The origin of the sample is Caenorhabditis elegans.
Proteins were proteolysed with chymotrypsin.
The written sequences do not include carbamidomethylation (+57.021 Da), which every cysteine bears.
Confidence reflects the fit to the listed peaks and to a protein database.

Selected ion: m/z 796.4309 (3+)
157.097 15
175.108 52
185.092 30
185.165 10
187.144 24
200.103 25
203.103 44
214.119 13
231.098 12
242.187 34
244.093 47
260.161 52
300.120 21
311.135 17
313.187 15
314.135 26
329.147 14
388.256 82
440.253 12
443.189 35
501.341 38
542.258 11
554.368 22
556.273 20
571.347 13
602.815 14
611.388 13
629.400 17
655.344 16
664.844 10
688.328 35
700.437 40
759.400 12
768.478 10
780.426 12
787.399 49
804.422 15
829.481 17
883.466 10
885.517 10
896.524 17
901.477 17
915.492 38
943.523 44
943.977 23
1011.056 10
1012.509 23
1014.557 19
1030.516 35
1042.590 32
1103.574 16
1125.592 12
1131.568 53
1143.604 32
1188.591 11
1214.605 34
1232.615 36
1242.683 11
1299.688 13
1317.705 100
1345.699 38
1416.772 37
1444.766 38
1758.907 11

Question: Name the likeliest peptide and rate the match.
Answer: TTEEARVKSETIVNEAQIKLQ
P(correct): 0.99

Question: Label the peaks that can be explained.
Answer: [(260.16, "y_2"), (388.26, "y_3"), (501.34, "y_4"), (629.40, "y_5"), (700.44, "y_6"), (829.48, "y_7"), (943.52, "y_8"), (1042.59, "y_9"), (203.10, "b_2"), (688.33, "b_6"), (787.40, "b_7"), (915.49, "b_8"), (1131.57, "b_10"), (1232.62, "b_11"), (1345.70, "b_12"), (1444.77, "b_13"), (1758.91, "b_16"), (943.98, "b_17^2"), (185.09, "b_2-H2O"), (314.14, "b_3-H2O"), (1214.61, "b_11-H2O"), (664.84, "b_12-NH3^2"), (175.11, "a_2"), (759.40, "a_7"), (1103.57, "a_10"), (1317.71, "a_12"), (1416.77, "a_13"), (200.10, "internal AQ"), (214.12, "internal VN"), (231.10, "internal TE"), (242.19, "internal IK"), (244.09, "internal NE"), (311.14, "internal EAQ-H2O"), (313.19, "internal AQI"), (329.15, "internal EAQ"), (443.19, "internal NEAQ")]

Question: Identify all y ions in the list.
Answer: y2, y3, y4, y5, y6, y7, y8 and y9.